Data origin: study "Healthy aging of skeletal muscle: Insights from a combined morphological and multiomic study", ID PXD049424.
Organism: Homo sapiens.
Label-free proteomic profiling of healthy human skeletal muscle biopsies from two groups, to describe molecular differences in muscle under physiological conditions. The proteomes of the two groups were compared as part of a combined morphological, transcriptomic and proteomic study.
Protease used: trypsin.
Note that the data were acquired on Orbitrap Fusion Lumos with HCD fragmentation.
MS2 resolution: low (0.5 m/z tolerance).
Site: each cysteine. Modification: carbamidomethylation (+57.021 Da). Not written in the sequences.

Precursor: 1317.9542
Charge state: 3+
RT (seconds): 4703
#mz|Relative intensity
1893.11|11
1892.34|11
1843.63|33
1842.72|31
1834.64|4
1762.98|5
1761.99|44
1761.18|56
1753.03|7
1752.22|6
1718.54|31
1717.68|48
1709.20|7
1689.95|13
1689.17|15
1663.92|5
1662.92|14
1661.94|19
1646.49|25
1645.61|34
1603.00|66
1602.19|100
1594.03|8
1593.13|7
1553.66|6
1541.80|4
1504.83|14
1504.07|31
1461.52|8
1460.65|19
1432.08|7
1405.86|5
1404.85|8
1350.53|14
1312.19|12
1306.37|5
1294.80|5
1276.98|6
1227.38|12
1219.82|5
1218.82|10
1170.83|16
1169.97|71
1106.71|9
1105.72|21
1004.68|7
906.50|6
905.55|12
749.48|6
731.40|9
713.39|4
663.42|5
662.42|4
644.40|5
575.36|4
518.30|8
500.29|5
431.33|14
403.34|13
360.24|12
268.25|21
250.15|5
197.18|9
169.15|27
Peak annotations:
- 1602.19: y28^2
- 1169.97: y20^2
- 1761.18: y32^2
- 1717.68: y31^2
- 1645.61: y29^2
- 1842.72: y33^2
- 1504.07: y26^2
- 169.15: b2
- 268.25: b3
- 1460.65: y25^2
- 1689.17: y30^2
- 431.33: b4
- 1350.53: y23^2
- 1662.92: y15
- 403.34: a4
- 1312.19: p-H2O^3
- 1227.38: y21^2
- 1892.34: y34^2
- 1218.82: y21-H2O^2
- 731.40: b8-H2O
- 518.30: b5
- 1004.68: a11
- 1432.08: y24^2
- 1553.66: y27^2
- 749.48: b8
- 644.40: b7-H2O
- 250.15: b3-H2O
- 1663.92: y15 13C
- 500.29: b5-H2O
- 662.42: b7
- 575.36: b6
Proposed peptide: APVYSGSSPVSGYFVDFREEDAGEWITVNQTTTAS(+27.99)R
ID confidence: 30%
Competing matches: APVYSGSSPVSGYFVDFREEDAGEWITVNQT(+27.99)TTASR (20%); APVYSGSSPVSGYFVDFREEDAGEWITVNQTTT(+27.99)ASR (15%); APVYSGSSPVSGYFVDFREEDAGEWITVNQTT(+27.99)TASR (15%)
Precursor neutral mass: 3950.841 Da